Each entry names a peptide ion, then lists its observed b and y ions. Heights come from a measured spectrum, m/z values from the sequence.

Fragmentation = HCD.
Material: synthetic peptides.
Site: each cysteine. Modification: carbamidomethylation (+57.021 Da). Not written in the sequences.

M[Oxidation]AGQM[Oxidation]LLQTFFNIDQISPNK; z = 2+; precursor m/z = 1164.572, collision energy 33
147.113 208 y1
219.080 316 b2
276.101 134 b3
358.208 905 y3
404.160 226 b4
445.241 999 y4
551.195 246 b5
558.325 173 y5
664.279 172 b6
686.383 215 y6
801.410 390 y7
914.494 134 y8
1028.537 253 y9
1175.605 338 y10
1322.674 404 y11
1423.722 371 y12
1551.780 367 y13
1664.864 230 y14

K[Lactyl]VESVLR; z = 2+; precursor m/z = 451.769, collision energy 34
175.119 465 y1
288.203 38 y2
300.192 25 b2
302.177 12 y5++
351.711 26 y6++
429.234 101 b3
474.303 434 y4
516.266 40 b4
603.346 999 y5
615.335 12 b5
702.414 948 y6

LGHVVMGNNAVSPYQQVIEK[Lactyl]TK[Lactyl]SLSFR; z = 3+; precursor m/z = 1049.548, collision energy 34
175.119 741 y1
308.172 664 b3
322.187 223 y2
407.240 567 b4
409.219 606 y3
497.250 164 b10++
506.309 494 b5
522.303 267 y4
609.336 654 y5
637.349 412 b6
808.413 205 b8
809.452 466 y6
910.499 594 y7
922.456 297 b9
993.493 757 b10
1092.562 434 b11
1110.615 701 y8
1179.594 391 b12
1239.658 999 y9
1352.742 889 y10
1451.810 399 y11

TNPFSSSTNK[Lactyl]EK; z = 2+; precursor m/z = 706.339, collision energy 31
147.113 274 y1
216.098 629 b2
276.155 111 y2
313.151 209 b3
460.219 41 b4
476.271 79 y3
550.267 13 y9++
598.793 670 y10++
691.362 93 y5
778.394 98 y6
822.363 10 b8
865.426 359 y7
952.458 999 y8
1099.527 249 y9
1196.579 476 y10

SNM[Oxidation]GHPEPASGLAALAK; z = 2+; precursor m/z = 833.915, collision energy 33
147.113 503 y1
218.150 429 y2
331.234 184 y3
402.271 207 y4
473.308 83 y5
541.222 139 b11++
543.198 385 b5
597.764 435 b12++
633.283 350 b13++
643.414 73 y7
668.801 100 b14++
769.293 109 b7
898.536 410 y10
1081.437 333 b11
1124.631 999 y12
1265.558 102 b13
1336.595 297 b14
1449.679 77 b15

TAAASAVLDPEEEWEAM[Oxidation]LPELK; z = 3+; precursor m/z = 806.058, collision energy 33
147.113 242 y1
173.092 326 b2
244.129 342 b3
260.197 275 y2
315.166 106 b4
389.239 61 y3
402.198 81 b5
473.235 272 b6
486.292 999 y4
572.304 183 b7
599.376 191 y5
685.388 78 b8
746.412 139 y6
800.415 135 b9
808.879 95 y13++
817.449 371 y7
946.491 367 y8
1132.571 295 y9
1261.613 85 y10
1284.595 73 b13
1390.656 82 y11
1616.751 62 y13

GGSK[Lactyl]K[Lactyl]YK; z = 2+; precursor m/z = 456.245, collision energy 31
115.050 473 b2
147.113 975 y1
202.082 104 b3
310.176 628 y2
355.708 251 y4++
399.224 478 y5++
402.198 41 b4
427.735 225 y6++
510.292 999 y3
602.314 37 b5
710.408 655 y4
765.378 28 b6
797.440 398 y5
854.462 15 y6

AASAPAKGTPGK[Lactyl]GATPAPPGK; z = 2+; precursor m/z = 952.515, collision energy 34
143.081 35 b2
147.113 214 y1
204.134 999 y2
469.277 176 y5
597.336 270 b7
667.377 54 y7
795.436 118 y9
802.426 37 b18++
802.444 37 y17++
909.479 100 b11
1250.674 66 y13
1603.844 89 b18
1700.897 207 b19
1757.918 119 b20

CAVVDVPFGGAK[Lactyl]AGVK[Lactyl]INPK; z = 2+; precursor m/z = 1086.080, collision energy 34
147.113 163 y1
244.166 221 y2
358.208 291 y3
671.409 396 y5
827.499 243 y7
898.536 241 y8
1098.652 177 y9
1527.853 999 y14

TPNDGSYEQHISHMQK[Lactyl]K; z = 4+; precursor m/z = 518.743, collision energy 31
147.113 720 y1
199.108 721 b2
303.668 199 y4++
313.151 45 b3
347.229 548 y2
360.859 124 y8+++
415.713 410 y6++
428.178 209 b4
472.255 416 y7++
475.287 116 y3
489.548 181 b13+++
500.914 172 y11+++
529.924 484 y12+++
540.785 559 y8++
548.931 449 y13+++
604.814 98 y9++
606.328 348 y4
665.289 101 b12++
669.335 608 y10++
733.818 128 b13++
735.294 67 b7
743.387 314 y5
750.867 154 y11++
794.383 999 y12++
822.894 852 y13++
830.419 671 y6
880.407 321 y14++
943.503 149 y7
1080.562 165 y8

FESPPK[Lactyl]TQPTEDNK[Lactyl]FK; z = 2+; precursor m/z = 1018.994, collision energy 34
147.113 301 y1
277.118 219 b2
294.181 120 y2
608.340 179 y4
723.367 111 y5
788.896 155 y12++
837.423 999 y13++
1050.510 817 y8
1279.616 343 y10
1576.785 317 y12

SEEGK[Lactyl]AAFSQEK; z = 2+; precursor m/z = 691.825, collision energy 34
147.113 101 y1
217.082 601 b2
276.155 134 y2
346.124 97 b3
403.146 19 b4
404.214 90 y3
491.246 396 y4
603.262 40 b5
638.314 395 y5
648.309 32 y11++
674.299 50 b6
709.352 537 y6
780.389 999 y7
980.505 160 y8
1037.526 479 y9
1166.569 281 y10